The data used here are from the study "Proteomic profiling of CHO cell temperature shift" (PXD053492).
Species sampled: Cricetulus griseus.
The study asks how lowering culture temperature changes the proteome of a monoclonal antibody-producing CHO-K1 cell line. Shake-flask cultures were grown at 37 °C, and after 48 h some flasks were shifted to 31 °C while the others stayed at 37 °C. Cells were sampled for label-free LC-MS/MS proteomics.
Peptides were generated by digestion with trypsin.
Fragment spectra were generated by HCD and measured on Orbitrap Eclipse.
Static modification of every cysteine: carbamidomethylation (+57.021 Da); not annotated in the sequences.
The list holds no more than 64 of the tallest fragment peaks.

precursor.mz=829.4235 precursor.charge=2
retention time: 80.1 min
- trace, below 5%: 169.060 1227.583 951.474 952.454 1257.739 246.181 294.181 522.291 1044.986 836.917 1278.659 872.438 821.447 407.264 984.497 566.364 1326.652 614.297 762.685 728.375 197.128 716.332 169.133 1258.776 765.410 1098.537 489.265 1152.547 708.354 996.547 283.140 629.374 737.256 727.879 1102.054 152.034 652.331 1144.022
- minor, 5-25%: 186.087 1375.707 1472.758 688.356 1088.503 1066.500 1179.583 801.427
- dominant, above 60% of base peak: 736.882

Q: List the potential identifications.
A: GQPPVIDGELYNEVK
Confidence: 0.99

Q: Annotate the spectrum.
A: y2 +VK = 246.181; y4 +NE = 489.265; y5 +Y = 652.331; y6 +L = 765.410; y8 +GE = 951.474; y9 +D = 1066.500; y10 +I = 1179.583; y11 +V = 1278.659; y12 +P = 1375.707; y12++ = 688.356; y13 +P = 1472.758; y13++ = 736.882; b2 +GQ = 186.087; b3 +P = 283.140; y13-H2O++ = 727.879; y13-NH3++ = 728.375; b2-NH3 = 169.060; b11-NH3 = 1152.547; int. PV-CO = 169.133; int. PV = 197.128; int. PPV = 294.181; int. PPVI = 407.264; int. PPVID = 522.291